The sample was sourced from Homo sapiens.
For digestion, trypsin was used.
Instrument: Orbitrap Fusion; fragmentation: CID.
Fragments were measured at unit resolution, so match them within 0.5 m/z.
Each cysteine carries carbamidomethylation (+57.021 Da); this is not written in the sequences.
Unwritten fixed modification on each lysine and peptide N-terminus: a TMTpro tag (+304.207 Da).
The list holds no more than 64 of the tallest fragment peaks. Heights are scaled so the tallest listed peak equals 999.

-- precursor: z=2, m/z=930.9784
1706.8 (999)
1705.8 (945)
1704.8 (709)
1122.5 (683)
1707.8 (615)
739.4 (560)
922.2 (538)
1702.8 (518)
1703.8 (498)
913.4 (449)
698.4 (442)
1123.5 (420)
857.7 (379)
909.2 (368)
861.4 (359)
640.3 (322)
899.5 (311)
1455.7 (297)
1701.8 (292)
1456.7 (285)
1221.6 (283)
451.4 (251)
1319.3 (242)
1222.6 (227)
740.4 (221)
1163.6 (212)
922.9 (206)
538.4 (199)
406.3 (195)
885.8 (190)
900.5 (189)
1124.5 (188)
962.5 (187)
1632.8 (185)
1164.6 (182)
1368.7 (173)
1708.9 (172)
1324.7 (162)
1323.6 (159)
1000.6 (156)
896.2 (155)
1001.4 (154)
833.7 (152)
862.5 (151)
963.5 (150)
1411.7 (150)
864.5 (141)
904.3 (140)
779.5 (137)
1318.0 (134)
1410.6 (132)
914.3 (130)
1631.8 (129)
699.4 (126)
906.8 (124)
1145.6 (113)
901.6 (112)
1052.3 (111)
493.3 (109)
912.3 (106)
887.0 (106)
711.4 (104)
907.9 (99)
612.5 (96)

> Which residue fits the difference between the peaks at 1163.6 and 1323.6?
The interval measures 160.0 and matches cysteine (C) with carbamidomethylation, residue mass 160.0.

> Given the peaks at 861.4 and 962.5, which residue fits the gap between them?
The step is 101.1; threonine (T) has residue mass 101.0 and matches it.

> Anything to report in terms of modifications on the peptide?
Nope.

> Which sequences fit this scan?
TSFVCTYCSK, probability 0.99

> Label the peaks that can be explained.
{"1122.5": "y6", "739.4": "b4", "922.2": "prec-H2O++", "698.4": "y3", "1123.5": "y6 13C", "861.4": "y4", "640.3": "b3", "899.5": "b5", "1455.7": "y9", "1456.7": "y9 13C", "1221.6": "y7", "451.4": "y1", "1222.6": "y7 13C", "740.4": "b4 13C", "1163.6": "b7", "538.4": "y2", "406.3": "b1", "900.5": "b5 13C", "962.5": "y5", "1164.6": "b7 13C", "1368.7": "y8", "1324.7": "b8 13C", "1323.6": "b8", "1000.6": "b6", "862.5": "y4 13C", "1410.6": "b9", "699.4": "y3 13C", "1145.6": "b7-H2O", "493.3": "b2", "711.4": "a4", "612.5": "a3"}

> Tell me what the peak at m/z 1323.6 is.
For m/z 1323.6, the assignment is b8: the first 8 residues (TSFVCTYC), charge 1+.

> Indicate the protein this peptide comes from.
Vascular endothelial zinc finger 1 (VEZF1, Q14119), residues 72 to 81.

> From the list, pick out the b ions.
b1, b2, b3, b4, b5, b6, b7, b8 and b9.